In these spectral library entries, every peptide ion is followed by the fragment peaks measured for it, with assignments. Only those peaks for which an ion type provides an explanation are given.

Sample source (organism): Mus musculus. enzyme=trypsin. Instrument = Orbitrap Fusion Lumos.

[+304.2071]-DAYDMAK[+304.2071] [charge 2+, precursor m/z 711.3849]
136.0765	48	imm(Y)
305.2163	32	cleaved tag
420.2442	67	b1
451.3217	72	y1
491.2809	27	b2
522.3617	27	y2
626.3498	14	a3
653.4016	39	y3
654.3403	21	b3
768.4279	17	y4
769.3722	100	b4
900.4121	38	b5
943.4541	6	a6
971.4579	26	b6
1002.5284	18	y6
Est. probability: 99%

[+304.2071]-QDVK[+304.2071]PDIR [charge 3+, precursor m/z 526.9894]
112.0877	3	imm(R-NH3)
158.0932	4	y1-NH3
175.1199	29	y1
213.0886	6	PD internal
271.1783	8	y2-NH3
288.2044	100	y2
305.2179	10	cleaved tag
433.2711	7	b1
483.2588	4	y4-NH3
500.2863	6	y4
516.3378	5	y6²⁺
540.3379	6	b4²⁺
548.3018	17	b2
645.3903	3	K[+304.2071]PD internal
646.3854	10	b6²⁺
647.3770	6	b3
744.4585	3	DVK[+304.2071]P internal
Est. probability: 99%

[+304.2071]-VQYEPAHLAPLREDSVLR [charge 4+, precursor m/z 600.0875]
101.0722	17	imm(Q)
102.0553	47	imm(E)
110.0717	100	imm(H)
136.0761	85	imm(Y)
175.1197	53	y1
223.1566	10	HL-CO internal
251.1504	13	HL internal
305.2156	13	cleaved tag
404.2870	59	b1
469.2702	13	y12³⁺
474.3044	20	y4
532.3419	70	b2
542.8165	12	y9²⁺
578.3336	37	y10²⁺
634.8760	24	y11²⁺
635.3734	29	y11²⁺ isotope
695.4127	32	b3
703.4008	21	y12²⁺
703.9017	23	y12²⁺ isotope
738.9231	15	y13²⁺
739.4304	16	y13²⁺ isotope
787.4525	42	y14²⁺
824.4551	32	b4
Est. probability: 99%